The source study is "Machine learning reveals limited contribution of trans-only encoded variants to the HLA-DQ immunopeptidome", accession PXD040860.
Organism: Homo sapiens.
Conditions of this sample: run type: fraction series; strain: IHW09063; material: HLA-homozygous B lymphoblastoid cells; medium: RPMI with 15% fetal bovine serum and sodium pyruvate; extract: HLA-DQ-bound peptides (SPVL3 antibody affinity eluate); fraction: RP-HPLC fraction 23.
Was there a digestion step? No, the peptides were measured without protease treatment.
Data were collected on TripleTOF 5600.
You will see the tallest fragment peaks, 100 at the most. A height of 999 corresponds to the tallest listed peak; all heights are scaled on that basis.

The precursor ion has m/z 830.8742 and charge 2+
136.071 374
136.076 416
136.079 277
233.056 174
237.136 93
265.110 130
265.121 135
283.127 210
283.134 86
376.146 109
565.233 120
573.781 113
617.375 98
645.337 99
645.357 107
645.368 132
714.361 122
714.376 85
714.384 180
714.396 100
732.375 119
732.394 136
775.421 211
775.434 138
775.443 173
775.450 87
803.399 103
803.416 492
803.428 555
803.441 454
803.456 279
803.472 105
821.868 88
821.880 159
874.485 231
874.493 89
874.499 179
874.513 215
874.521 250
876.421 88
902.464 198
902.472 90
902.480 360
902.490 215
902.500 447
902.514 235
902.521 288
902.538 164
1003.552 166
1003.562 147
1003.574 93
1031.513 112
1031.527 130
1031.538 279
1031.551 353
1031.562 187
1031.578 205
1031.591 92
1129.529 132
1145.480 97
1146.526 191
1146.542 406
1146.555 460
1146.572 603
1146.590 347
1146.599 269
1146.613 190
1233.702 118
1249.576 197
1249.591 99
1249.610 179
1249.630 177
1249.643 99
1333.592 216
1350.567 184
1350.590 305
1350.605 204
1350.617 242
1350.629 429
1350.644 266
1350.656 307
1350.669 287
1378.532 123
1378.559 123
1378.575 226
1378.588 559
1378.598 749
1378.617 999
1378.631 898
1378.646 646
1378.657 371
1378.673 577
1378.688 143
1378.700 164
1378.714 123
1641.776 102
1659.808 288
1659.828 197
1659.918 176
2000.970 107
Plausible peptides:
- RPMFISAVEDCEYT (prob. 99%)
PTMs: none; Formula: C72H109N17O24S2; Calculated mass: 1659.7273 Da; Explained intensity: 21%; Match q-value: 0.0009; Observed mass: 1659.734 Da; Residues whose order the peaks leave open: R1-I5, Y13-T14
Ions assigned: b12 1378.62; b7 803.43; b10 1146.56; imm. Y 136.08; b9 1031.54; a12 1350.62; b8 902.49; y2 283.13; b11 1249.58; a8 874.50; a9 1003.55; a7 775.43; b6 732.39; y2-18 265.12; b10-17 1129.53; b10^2+ 573.78; b5 645.36; b2-17 237.14; parent-18^2+ 821.87; b6-18 714.38